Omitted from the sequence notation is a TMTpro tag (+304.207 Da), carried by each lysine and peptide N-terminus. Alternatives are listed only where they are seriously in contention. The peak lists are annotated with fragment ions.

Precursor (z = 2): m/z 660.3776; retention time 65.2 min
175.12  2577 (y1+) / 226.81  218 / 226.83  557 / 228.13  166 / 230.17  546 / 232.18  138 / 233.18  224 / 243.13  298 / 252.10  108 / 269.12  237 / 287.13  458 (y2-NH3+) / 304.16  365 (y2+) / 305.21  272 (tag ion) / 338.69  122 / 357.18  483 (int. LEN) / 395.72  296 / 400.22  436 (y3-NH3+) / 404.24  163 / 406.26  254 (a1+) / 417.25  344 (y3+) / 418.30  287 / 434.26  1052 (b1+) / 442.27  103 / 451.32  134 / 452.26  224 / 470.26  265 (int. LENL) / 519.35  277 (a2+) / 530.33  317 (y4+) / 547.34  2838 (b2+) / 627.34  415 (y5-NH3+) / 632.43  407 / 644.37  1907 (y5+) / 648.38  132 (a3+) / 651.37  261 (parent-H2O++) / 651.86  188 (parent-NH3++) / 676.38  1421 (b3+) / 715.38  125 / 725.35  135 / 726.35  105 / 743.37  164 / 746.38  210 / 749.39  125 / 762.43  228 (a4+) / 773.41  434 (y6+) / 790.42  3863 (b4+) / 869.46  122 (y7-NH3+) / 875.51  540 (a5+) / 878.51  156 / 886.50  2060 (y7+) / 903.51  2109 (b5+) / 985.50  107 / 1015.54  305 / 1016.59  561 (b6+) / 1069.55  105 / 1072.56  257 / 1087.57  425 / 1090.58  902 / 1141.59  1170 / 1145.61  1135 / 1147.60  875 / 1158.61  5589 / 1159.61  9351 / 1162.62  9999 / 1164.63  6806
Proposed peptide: ELENLIER [weak]; or ELENIIER [very weak]

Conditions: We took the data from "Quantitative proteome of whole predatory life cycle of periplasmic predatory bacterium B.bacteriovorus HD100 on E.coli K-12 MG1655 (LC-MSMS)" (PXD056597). Derived from Bdellovibrio bacteriovorus HD100. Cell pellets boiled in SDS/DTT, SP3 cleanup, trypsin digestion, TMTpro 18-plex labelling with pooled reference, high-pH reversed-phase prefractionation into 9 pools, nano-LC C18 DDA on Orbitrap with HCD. Recorded for this sample: strain: HD100 and K-12 MG1655; material: cell pellet; genotype: wild type; medium: Ca/HEPES buffer. The digest was prepared with trypsin. Spectrometer: Orbitrap Fusion Lumos.